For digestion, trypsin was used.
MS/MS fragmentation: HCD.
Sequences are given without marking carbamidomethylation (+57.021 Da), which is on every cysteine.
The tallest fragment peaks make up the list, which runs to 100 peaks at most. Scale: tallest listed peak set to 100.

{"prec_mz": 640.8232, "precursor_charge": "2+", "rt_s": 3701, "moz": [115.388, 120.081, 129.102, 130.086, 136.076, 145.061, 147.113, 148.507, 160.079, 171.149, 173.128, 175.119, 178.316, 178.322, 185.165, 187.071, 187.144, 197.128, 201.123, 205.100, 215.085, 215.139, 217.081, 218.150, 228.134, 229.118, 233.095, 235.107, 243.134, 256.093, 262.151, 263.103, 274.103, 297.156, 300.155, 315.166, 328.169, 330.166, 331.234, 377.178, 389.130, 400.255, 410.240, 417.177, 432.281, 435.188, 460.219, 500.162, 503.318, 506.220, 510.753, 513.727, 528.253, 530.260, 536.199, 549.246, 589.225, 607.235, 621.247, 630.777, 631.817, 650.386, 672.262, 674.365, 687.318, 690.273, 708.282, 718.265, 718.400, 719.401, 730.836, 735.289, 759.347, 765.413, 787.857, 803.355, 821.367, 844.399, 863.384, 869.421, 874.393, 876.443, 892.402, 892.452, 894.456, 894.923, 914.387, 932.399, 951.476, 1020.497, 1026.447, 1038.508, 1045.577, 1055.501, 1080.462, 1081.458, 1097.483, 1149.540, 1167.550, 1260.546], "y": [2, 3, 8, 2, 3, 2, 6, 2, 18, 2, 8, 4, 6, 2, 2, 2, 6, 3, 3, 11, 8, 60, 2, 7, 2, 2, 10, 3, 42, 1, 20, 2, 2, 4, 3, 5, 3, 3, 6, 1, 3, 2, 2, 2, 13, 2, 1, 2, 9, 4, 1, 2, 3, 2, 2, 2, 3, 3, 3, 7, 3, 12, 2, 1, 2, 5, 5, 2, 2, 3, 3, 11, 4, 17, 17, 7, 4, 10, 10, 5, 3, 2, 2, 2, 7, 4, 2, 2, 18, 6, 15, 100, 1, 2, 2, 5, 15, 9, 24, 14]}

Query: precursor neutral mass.
1279.632 Da, calculated as (m/z − 1.00728) × 2.

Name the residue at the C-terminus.
That is lysine (K).

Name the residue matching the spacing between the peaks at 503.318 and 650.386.
The peaks are 147.068 apart, matching phenylalanine (F) with residue mass 147.068.

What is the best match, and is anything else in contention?
IESGEDFATLAK - 99%

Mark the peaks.
F immonium at 120.08 | y1-H2O at 129.10 | y1-NH3 at 130.09 | SG internal at 145.06 | y1 at 147.11 | GE internal at 187.07 | y2-NH3 at 201.12 | a2 at 215.14 | ES internal at 217.08 | y2 at 218.15 | DF-CO internal at 235.11 | b2 at 243.13 | ESG-H2O internal at 256.09 | DF internal at 263.10 | ESG internal at 274.10 | b3 at 330.17 | y3 at 331.23 | SGED internal at 389.13 | y4 at 432.28 | DFAT internal at 435.19 | y5 at 503.32 | y10-H2O^2 at 510.75 | precursor-H2O^2 at 631.82 | y6 at 650.39 | y7 at 765.41 | y8-H2O at 876.44 | y8 at 894.46 | b9-H2O at 932.40 | y9 at 951.48 | y10-H2O at 1020.50 | y10 at 1038.51 | y11-H2O at 1149.54 | y11 at 1167.55

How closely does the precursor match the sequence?
The theoretical value, m/z 640.8221, yields a relative error of +1.8 ppm.

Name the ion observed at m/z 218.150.
Ion: y2. m/z: 218.150. Corresponds to the last 2 residues (AK), charge 1+.

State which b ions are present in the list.
b2 and b3.

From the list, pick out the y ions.
y1, y2, y3, y4, y5, y6, y7, y8, y9, y10 and y11.